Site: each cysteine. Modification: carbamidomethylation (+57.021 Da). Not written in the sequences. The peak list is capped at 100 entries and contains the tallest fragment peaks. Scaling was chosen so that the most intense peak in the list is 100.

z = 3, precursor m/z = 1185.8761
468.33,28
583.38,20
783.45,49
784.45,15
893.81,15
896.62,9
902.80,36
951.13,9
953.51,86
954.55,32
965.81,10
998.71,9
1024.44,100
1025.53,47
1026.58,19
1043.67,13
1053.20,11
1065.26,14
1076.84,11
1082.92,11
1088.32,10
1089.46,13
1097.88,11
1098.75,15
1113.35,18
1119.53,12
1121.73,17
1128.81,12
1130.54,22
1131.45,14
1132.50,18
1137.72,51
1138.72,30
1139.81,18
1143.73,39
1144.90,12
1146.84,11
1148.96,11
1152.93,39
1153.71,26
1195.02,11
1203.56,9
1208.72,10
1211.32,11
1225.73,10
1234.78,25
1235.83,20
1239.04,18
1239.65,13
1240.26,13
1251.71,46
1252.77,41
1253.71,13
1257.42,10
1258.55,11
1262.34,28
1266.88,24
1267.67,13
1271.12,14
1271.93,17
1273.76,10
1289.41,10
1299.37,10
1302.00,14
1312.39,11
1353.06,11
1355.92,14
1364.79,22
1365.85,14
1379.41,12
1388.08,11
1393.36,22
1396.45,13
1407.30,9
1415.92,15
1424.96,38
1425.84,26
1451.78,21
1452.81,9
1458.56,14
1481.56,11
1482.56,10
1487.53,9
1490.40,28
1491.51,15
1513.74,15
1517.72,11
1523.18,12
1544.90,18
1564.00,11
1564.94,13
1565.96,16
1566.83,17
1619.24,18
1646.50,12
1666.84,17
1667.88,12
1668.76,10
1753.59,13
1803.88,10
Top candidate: LSNDMM(ox)GSYAEM(ox)KFDHTNSLNIAGLSLDFSSK (prob. 50%) or LSNDM(ox)MGSYAEM(ox)KFDHTNSLNIAGLSLDFSSK (prob. 50%)
Observed mass: 3554.606 Da
Matched peaks, assuming the first:
y(10): 1024.44
y(9): 953.51
y(11): 1137.72
y(7): 783.45
y(10) iso1: 1025.53
y(12): 1251.71
y(12) iso1: 1252.77
b(20)²⁺: 1152.93
y(26)²⁺: 1424.96
y(17)²⁺: 902.80
y(9) iso1: 954.55
y(11) iso1: 1138.72
y(4): 468.33
b(22)²⁺: 1266.88
y(13): 1364.79
y(14): 1451.78
y(5): 583.38
b(28)²⁺: 1544.90
y(15) iso1: 1566.83
y(16): 1666.84
y(15): 1565.96
y(7) iso1: 784.45
y(13) iso1: 1365.85
y(23)²⁺: 1271.12
y(25)²⁺: 1396.45
y(16) iso1: 1667.88
y(28)²⁺: 1564.00
b(18)²⁺: 1053.20
y(20)²⁺: 1097.88
y(17): 1803.88
y(8): 896.62
y(14) iso1: 1452.81

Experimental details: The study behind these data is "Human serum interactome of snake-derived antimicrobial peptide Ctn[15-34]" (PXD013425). Species of origin: Homo sapiens. The digesting enzyme was trypsin. MS2 spectra: CID, acquired on LTQ Orbitrap Velos. Expect fragment mass errors of up to 0.5 m/z.